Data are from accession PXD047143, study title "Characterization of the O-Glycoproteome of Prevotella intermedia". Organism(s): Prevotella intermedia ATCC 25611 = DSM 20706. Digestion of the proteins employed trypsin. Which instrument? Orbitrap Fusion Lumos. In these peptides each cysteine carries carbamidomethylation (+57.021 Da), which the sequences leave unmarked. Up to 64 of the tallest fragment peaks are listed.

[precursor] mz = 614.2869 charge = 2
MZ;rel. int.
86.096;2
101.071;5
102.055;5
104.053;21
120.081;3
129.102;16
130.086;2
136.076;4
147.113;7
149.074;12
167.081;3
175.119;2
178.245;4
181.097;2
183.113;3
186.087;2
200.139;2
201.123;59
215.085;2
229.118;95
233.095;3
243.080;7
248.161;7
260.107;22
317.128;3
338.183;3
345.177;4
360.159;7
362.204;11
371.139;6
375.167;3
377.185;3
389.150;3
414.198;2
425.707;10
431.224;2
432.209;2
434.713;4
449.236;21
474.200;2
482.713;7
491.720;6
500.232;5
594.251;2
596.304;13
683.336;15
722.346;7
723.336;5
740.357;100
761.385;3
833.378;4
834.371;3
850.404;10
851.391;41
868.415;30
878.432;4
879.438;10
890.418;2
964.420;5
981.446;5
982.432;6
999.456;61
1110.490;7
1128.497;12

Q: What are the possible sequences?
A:
* VEMQGSFSNTK: 99%

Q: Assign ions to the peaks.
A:
101.07,immonium Q
102.06,immonium E
104.05,immonium M
120.08,immonium F
129.10,y1-H2O
130.09,y1-NH3
147.11,y1
186.09,internal QG
201.12,a2
229.12,b2
248.16,y2
260.11,internal MQ
317.13,internal MQG
345.18,y3-NH3
360.16,b3
362.20,y3
371.14,internal EMQ-H2O
389.15,internal EMQ
425.71,y8-H2O++
431.22,y4-H2O
432.21,y4-NH3
434.71,y8++
449.24,y4
491.72,y9-NH3++
500.23,y9++
596.30,y5
683.34,y6
722.35,y7-H2O
723.34,y7-NH3
740.36,y7
850.40,y8-H2O
851.39,y8-NH3
868.42,y8
981.45,y9-H2O
982.43,y9-NH3
999.46,y9
1110.49,y10-H2O
1128.50,y10